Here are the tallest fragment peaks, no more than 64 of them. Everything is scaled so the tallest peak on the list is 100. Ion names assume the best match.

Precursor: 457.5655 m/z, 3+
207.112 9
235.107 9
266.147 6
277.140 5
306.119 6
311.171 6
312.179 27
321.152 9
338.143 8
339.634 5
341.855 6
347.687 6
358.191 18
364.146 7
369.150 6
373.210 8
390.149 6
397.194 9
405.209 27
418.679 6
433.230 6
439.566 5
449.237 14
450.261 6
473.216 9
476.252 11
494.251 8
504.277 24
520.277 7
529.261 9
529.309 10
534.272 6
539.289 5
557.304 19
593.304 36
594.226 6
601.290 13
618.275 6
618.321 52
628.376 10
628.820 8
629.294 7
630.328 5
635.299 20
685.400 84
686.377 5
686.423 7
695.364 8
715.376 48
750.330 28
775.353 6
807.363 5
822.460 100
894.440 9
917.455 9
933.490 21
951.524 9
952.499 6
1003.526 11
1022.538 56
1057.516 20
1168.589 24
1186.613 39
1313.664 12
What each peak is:
373.210	y3
529.309	y4
628.376	y5
685.400	y6
822.460	y7
476.252	y8²⁺
1022.538	y9
593.304	y10²⁺
628.820	y11²⁺
1313.664	y12
933.490	y8-H2O
1168.589	y10-NH3
Candidate sequences:
1) GGAYAEHGVRPEK: 99%
PTMs: none; Formula: C59H91N19O19; Calculated mass: 1369.6739 Da; Share of listed intensity explained: 38%; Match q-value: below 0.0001; Observed mass: 1369.675 Da; Residues the ladder does not order: P11-K13

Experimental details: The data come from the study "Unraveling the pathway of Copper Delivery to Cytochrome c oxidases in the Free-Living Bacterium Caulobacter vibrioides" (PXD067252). Sample organism: Caulobacter vibrioides NA1000. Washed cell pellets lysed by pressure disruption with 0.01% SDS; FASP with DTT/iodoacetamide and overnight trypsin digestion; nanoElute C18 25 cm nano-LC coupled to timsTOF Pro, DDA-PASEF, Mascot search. Sample conditions: strain: NA1000; material: whole cells. Peptides were produced with trypsin as the protease. Instrument of acquisition: timsTOF Pro.